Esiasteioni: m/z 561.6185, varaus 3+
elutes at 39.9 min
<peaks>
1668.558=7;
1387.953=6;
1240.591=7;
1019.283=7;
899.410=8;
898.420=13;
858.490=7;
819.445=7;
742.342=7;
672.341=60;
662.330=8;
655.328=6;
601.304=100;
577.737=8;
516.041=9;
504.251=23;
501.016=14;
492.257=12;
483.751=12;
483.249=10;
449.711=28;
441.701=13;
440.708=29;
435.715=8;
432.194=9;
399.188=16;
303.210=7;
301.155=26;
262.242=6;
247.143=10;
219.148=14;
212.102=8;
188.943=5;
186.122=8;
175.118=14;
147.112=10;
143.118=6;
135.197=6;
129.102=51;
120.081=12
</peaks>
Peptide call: KSNIHCNTIAPNAGSR
Confidence: fairly high
Bonds covered: 7 of 15
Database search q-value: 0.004
Protein match: Peroxisomal multifunctional enzyme type 2 (HSD17B4, P51659)
Location: 184-199
Species: Homo sapiens
Order taken from the database: K1-I4, H5-N7, N12-S15
Fragment assignments: 175.12 (y1+); 504.25 (y5+); 601.30 (y6+); 301.16 (y6++); 672.34 (y7+); 1240.59 (y12+); 399.19 (b7++); 898.42 (b8+); 449.71 (b8++); 440.71 (b8-H2O++); 212.10 (internal PN)

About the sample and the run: The study covers Homo sapiens and Mus musculus. Enzyme: trypsin. MS used: Q Exactive.